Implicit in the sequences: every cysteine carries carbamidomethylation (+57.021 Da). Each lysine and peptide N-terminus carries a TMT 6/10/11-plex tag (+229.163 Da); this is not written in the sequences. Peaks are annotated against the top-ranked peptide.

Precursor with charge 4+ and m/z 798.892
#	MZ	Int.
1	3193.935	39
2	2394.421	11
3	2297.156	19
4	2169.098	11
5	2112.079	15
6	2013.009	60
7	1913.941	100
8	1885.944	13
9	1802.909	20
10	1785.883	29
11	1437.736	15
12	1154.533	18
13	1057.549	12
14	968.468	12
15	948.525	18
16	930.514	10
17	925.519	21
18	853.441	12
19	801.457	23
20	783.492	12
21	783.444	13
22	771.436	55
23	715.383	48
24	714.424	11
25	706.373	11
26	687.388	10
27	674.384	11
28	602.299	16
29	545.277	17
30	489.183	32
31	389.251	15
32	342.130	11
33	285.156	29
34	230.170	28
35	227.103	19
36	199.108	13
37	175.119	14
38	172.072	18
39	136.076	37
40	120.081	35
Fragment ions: 489.183 y4, 545.277 b3, 602.299 b4, 715.383 b5, 925.519 b7, 687.388 a5, 120.081 imm F, 230.170 cleaved tag
Matches:
  EAN[Deamidated]GLPIMESNCFDPSKIQLPEDE, probability 60%

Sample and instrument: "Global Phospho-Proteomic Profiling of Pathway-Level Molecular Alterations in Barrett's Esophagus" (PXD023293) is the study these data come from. Organism: Homo sapiens. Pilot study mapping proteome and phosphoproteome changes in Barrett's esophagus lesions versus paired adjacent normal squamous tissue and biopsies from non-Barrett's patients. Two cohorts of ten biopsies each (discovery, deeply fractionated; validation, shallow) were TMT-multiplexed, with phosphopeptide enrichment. Conditions of this sample: material: esophageal biopsy; multiplexed: Barrett's esophagus, paired adjacent normal and non-Barrett's control biopsies. The proteins underwent trypsin digestion. Data were collected on Q Exactive HF-X. The peak lists were processed by MaxQuant, which moves fragments of known charge to their 1+ m/z.